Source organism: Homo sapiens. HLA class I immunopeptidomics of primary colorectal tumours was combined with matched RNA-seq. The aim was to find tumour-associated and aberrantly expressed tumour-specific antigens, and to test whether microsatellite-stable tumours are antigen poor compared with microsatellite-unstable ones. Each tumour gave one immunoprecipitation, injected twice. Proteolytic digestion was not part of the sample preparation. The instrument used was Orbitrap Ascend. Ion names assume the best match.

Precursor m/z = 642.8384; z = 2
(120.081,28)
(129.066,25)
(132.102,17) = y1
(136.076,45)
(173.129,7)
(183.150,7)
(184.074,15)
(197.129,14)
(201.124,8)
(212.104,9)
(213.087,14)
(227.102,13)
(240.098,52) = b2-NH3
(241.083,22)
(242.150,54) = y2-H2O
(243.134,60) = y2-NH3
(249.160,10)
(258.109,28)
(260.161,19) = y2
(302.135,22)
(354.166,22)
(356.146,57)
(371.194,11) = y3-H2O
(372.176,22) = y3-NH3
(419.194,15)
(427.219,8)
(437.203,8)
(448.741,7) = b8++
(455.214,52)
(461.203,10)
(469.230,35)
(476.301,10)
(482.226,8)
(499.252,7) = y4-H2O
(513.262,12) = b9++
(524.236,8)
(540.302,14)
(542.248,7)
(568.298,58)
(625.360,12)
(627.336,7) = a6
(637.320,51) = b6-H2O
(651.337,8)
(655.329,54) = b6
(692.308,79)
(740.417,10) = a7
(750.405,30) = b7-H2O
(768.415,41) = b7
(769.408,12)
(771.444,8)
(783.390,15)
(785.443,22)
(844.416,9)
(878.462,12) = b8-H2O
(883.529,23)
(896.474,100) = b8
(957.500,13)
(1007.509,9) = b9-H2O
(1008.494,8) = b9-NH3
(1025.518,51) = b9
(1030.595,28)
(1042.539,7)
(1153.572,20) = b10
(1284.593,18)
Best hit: QQRGGQLQEQL - 75%; alternatively LPEEVSLQEQL - 15%
Another sequence also explains some of the peaks.